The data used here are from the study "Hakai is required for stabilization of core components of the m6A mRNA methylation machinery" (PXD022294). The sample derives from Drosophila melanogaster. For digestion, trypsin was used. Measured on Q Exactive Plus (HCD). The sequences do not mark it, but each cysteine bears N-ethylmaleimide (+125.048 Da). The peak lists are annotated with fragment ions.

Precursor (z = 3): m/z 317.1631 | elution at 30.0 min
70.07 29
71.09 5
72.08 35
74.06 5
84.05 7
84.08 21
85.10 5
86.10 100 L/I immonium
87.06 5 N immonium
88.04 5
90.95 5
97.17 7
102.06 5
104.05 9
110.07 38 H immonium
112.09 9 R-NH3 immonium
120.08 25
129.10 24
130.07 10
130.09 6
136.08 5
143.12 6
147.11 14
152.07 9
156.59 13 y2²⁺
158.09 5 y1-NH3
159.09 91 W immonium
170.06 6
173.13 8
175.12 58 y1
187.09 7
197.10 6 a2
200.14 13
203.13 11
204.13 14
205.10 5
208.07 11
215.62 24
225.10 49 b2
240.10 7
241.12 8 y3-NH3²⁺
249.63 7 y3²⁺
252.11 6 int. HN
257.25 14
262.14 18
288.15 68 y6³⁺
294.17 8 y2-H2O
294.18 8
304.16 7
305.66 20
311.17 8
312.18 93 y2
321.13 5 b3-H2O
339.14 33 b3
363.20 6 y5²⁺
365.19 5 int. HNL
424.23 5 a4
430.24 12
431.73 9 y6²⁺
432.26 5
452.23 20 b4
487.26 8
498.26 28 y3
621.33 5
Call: SHNLWHR (0.99)
Molecular formula: C42H60N16O10; Monoisotopic mass: 948.4678 Da; Precursor error: -0.4 ppm; Intensity explained: 60%; Backbone bonds with an ion: 6 of 6; Observed mass: 948.467 Da; Stretches of unproven order: none